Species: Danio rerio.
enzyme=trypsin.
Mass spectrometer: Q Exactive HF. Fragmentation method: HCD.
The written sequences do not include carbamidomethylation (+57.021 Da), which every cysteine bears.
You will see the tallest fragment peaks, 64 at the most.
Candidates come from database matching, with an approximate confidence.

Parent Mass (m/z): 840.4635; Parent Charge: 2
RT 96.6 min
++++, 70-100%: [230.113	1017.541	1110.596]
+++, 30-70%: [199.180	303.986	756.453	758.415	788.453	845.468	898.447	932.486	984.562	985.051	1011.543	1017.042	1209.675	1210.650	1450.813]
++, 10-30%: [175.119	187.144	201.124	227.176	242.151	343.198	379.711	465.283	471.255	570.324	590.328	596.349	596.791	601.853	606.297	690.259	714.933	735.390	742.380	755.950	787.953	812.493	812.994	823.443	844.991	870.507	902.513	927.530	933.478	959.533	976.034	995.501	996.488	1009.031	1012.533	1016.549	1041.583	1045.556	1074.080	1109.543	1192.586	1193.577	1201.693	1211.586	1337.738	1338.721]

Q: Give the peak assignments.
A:
* 735.390 = y7
* 898.447 = y8 +Y
* 1011.543 = y9 +I
* 1110.596 = y10 +V
* 1209.675 = y11 +V
* 1337.738 = y12 +Q
* 1450.813 = y13 +L
* 230.113 = b2 +TQ
* 343.198 = b3 +L
* 471.255 = b4 +Q
* 570.324 = b5 +V
* 927.530 = b8-H2O

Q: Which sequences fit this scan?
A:
- TQLQVVIYAVETSTK | 99%

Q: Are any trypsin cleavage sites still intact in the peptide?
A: Missed cleavages: none.

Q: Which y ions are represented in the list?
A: y7, y8, y9, y10, y11, y12 and y13.